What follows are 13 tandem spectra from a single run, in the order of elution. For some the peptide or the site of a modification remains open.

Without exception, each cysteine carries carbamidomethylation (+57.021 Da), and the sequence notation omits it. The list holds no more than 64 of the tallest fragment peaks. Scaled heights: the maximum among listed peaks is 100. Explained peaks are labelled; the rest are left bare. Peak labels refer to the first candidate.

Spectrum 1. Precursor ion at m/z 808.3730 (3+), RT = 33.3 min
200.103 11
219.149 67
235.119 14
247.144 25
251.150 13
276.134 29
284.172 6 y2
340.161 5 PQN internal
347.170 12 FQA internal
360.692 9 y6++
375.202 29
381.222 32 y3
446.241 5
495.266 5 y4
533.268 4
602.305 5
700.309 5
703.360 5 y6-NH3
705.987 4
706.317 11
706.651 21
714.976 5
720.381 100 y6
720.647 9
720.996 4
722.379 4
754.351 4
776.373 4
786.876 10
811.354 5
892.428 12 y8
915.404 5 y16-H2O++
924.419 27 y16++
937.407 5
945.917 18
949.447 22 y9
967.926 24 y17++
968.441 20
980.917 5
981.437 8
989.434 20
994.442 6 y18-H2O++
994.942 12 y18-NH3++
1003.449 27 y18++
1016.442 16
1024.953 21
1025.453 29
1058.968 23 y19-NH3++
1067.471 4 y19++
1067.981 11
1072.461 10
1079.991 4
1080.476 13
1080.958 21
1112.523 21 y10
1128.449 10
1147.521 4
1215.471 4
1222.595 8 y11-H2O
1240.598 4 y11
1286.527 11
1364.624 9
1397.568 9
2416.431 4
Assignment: [+43.0058]-VFQASPEDHEKYGGDPQNPHK [50%]; VFQASPEDHEK[+43.0058]YGGDPQNPHK [45%]
Organism: Homo sapiens

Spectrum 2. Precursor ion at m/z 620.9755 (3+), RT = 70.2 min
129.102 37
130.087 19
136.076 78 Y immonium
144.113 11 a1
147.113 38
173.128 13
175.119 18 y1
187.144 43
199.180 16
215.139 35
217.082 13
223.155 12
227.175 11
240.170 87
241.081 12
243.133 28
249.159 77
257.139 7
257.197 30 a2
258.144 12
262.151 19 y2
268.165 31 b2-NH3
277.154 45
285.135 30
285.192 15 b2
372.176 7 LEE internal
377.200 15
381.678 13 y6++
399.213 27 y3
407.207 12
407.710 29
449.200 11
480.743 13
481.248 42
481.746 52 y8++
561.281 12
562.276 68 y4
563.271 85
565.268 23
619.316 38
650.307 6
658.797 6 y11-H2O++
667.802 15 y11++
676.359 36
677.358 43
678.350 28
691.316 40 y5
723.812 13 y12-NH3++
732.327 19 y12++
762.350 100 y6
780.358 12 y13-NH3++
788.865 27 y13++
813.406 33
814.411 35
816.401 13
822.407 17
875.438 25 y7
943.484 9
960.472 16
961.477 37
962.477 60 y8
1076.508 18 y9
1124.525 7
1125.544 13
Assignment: [+43.0058]-KILEEENSLAEYHSR [99%]
Formula: C79H125N23O29
Organism: Homo sapiens

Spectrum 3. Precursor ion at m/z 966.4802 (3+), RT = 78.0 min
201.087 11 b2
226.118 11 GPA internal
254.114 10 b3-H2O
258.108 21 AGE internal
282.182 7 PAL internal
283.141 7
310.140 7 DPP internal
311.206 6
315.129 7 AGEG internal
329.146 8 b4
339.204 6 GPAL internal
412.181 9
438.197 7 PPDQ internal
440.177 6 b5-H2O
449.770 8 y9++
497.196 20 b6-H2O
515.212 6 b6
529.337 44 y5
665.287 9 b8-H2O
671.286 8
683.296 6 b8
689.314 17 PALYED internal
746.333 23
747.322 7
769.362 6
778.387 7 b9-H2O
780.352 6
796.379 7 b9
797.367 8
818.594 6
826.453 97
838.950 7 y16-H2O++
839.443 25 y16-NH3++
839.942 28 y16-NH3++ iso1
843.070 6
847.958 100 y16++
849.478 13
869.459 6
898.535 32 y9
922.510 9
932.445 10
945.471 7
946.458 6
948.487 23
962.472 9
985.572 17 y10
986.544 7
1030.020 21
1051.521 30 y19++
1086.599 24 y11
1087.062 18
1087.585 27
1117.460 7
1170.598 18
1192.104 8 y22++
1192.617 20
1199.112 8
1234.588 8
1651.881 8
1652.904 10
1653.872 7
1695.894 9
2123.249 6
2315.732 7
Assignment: EAAGEGPALYEDPPDQK[+43.0058]TSPSGKPATLK [85%]; [+43.0058]-EAAGEGPALYEDPPDQKTSPSGKPATLK [5%]
Formula: C125H197N33O46
Organism: Homo sapiens

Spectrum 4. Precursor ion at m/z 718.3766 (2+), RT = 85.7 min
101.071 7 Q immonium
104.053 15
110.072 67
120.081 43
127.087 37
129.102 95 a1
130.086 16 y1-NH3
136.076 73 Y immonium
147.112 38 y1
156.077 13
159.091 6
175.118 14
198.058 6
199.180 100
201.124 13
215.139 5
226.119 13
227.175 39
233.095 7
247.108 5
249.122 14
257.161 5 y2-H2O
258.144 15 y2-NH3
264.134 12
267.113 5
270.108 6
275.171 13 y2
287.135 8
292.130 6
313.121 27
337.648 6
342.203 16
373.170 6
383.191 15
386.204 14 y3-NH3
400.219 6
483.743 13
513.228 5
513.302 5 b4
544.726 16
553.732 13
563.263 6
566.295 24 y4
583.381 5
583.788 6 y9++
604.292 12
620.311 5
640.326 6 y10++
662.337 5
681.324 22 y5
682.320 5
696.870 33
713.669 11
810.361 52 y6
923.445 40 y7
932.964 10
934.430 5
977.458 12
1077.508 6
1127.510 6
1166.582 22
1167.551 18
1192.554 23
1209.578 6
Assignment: [+43.0058]-ILDKLEDYQQK [98%]
Formula: C63H102N16O22
Organism: Homo sapiens

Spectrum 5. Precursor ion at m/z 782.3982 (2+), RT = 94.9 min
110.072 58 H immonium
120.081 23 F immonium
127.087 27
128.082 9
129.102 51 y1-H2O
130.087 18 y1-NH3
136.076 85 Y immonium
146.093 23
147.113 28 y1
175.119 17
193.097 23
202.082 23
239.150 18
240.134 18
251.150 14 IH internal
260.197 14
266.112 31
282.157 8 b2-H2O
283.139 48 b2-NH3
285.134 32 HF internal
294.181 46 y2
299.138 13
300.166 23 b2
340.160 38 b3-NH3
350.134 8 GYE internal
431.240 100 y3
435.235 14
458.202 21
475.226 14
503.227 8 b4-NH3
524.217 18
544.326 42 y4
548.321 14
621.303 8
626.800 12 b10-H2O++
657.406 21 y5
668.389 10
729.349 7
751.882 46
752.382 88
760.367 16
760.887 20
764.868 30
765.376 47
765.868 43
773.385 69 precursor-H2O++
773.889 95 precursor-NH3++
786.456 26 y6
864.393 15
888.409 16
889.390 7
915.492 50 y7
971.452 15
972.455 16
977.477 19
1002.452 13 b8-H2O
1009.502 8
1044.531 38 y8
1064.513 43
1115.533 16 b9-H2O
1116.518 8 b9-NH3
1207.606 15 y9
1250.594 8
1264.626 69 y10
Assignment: [+43.0058]-QKGYEEEIIHFK [98%]
Formula: C71H106N18O22
Organism: Homo sapiens
Probably mixed in: SNNWSLEDVTASDK/2 at m/z 783.36, with b2 202.082, y8 864.393, y9 977.477, y10 1064.513, y11 1250.594

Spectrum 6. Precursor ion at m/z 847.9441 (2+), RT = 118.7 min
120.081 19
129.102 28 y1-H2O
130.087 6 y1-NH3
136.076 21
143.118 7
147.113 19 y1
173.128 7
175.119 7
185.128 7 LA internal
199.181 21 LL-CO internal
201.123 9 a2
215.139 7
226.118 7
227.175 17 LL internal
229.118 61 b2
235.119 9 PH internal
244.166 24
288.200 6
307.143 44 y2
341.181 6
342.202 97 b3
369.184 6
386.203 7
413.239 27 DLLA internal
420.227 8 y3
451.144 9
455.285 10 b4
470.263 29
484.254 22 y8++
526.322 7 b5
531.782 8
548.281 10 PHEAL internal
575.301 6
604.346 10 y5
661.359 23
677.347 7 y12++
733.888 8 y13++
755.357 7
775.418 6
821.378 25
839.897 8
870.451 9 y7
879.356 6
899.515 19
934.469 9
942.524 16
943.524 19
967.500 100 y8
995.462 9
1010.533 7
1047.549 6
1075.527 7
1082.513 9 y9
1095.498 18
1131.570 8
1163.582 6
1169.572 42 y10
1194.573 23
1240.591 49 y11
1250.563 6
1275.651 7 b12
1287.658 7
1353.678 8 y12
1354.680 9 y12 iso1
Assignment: IDLLASDPHEALICK [99%]
Formula: C74H123N19O24S
Organism: Homo sapiens

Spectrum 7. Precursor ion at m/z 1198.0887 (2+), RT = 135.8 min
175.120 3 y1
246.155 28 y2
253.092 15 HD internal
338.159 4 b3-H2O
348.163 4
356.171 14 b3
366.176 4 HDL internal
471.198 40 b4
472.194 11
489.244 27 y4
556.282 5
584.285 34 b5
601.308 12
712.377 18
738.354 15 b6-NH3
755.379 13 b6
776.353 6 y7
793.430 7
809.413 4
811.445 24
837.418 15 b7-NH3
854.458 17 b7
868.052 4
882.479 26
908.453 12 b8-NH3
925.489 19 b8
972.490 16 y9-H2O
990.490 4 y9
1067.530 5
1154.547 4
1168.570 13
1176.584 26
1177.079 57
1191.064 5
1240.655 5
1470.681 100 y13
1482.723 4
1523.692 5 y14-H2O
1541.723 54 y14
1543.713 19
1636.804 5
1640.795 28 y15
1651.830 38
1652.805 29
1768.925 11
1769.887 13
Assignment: AFHDLK[+43.0058]VAPGYYTLTADQDAR [90%]; [+43.0058]-AFHDLKVAPGYYTLTADQDAR [10%]
Formula: C107H159N29O34
Organism: Homo sapiens

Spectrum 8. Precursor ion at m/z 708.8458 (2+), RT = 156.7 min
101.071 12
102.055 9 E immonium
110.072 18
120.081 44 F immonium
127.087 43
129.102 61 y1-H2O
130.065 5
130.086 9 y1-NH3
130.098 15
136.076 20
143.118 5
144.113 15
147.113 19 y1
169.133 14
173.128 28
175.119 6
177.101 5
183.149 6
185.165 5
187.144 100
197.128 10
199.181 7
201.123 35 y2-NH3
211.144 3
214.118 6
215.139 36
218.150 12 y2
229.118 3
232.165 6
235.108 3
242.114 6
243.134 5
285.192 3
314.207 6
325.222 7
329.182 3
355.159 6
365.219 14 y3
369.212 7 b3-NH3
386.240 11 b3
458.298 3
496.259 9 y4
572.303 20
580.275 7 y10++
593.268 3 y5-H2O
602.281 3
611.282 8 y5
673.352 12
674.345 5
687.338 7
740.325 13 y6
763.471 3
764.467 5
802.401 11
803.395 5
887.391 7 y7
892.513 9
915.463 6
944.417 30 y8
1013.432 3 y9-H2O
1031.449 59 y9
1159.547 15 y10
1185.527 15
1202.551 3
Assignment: [+43.0058]-TLKSGFEDMFAK [98%]
Formula: C63H97N15O20S
Organism: Homo sapiens

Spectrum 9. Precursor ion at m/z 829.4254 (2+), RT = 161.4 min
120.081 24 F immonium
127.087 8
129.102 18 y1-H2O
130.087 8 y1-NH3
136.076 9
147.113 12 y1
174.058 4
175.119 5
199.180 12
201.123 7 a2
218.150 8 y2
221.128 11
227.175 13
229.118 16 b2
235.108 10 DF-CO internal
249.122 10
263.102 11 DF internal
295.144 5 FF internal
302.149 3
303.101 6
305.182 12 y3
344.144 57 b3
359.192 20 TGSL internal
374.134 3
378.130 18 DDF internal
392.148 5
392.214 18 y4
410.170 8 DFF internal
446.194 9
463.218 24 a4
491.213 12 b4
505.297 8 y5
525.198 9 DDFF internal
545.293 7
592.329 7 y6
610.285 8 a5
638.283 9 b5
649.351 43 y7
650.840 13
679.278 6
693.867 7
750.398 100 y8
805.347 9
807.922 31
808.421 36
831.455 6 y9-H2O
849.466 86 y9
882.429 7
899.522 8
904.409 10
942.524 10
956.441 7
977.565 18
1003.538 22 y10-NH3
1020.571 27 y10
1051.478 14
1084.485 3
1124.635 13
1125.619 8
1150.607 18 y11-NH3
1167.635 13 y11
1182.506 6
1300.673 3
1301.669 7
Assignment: LDDFFK[+43.0058]VTGSLSSAK [99%]
Formula: C74H116N18O25
Organism: Homo sapiens

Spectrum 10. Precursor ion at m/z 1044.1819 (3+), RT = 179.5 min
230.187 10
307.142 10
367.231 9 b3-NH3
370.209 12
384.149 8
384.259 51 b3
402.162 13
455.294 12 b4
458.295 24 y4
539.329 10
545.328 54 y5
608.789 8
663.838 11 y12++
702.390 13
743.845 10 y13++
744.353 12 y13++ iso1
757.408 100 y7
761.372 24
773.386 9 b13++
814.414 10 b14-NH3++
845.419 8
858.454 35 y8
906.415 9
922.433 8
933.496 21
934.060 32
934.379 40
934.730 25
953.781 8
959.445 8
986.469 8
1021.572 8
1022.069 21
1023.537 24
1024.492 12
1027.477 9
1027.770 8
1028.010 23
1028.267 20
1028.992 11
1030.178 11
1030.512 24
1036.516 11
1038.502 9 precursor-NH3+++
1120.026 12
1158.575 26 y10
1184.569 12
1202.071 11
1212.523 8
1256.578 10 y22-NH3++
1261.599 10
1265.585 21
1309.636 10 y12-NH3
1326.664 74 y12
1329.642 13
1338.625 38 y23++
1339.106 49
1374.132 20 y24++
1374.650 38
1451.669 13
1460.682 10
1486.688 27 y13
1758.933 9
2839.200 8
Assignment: [+43.0058]-LVKAFQYVETHGEVCPANWTPDSPTIK [90%]
Formula: C141H212N36O43S
Organism: Homo sapiens

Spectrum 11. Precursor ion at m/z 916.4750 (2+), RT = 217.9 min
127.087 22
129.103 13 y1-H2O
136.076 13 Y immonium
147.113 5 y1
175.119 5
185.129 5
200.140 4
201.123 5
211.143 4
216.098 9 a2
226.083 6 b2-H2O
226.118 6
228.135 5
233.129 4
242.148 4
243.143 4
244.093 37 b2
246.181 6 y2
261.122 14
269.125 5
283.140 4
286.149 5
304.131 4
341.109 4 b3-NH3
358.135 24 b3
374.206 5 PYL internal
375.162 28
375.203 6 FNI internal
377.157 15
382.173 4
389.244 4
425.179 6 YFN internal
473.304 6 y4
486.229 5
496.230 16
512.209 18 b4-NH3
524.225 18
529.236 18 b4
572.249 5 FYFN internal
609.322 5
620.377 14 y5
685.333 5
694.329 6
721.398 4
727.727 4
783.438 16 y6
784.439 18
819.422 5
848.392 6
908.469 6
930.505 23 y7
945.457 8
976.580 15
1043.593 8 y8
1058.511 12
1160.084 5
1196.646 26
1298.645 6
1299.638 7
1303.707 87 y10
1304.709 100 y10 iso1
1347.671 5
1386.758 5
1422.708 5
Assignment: NENK[+43.0058]PYLFYFNIVK [99%]
Formula: C88H126N20O23
Organism: Homo sapiens

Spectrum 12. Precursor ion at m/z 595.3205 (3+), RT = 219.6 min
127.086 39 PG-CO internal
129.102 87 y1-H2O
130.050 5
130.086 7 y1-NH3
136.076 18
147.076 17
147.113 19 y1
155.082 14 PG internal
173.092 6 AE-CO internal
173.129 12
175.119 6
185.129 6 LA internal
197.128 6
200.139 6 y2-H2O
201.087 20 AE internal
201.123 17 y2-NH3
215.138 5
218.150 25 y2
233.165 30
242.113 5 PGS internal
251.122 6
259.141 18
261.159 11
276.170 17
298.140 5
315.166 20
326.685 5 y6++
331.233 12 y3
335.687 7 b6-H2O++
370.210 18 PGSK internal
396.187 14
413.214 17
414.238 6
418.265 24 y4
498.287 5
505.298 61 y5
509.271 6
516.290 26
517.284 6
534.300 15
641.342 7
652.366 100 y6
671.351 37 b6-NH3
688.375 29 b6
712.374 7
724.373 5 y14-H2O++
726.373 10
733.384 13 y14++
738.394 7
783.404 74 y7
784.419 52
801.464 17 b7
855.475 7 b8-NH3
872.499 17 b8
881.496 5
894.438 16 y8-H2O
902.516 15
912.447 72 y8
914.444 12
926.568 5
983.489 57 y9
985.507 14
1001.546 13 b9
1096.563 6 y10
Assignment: [+43.0058]-KFPGSKLAEMFSSLAK [95%]
Formula: C81H130N20O23S
Organism: Homo sapiens

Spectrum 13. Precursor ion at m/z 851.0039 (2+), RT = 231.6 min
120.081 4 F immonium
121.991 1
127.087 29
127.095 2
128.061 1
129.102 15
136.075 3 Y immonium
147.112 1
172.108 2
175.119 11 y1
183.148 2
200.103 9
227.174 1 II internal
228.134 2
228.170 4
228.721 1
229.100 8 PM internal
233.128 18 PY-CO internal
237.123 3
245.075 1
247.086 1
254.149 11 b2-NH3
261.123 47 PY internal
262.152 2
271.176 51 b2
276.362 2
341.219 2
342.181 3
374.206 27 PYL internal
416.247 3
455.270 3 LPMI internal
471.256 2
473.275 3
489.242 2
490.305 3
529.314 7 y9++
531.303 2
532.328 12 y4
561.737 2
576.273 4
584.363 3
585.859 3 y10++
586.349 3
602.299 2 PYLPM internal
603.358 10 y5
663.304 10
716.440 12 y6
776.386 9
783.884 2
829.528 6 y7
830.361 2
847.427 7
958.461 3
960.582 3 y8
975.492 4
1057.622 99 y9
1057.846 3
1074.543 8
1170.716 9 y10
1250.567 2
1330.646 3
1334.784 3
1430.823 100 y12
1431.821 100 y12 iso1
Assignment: [+43.0058]-VKPYLPMIIAPLFR [99%]
Formula: C83H133N19O17S
Organism: Homo sapiens
Probably mixed in: DESKPPFSYAQLIVQAISSAQDR/3 at m/z 850.77, with b2 245.075, y4 489.242, y5 576.273, y6 663.304, y7 776.386, y8 847.427, y9 975.492, b11 1250.567

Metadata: Sample species: Homo sapiens. For digestion, trypsin was used. The experiment used HCD for fragmentation.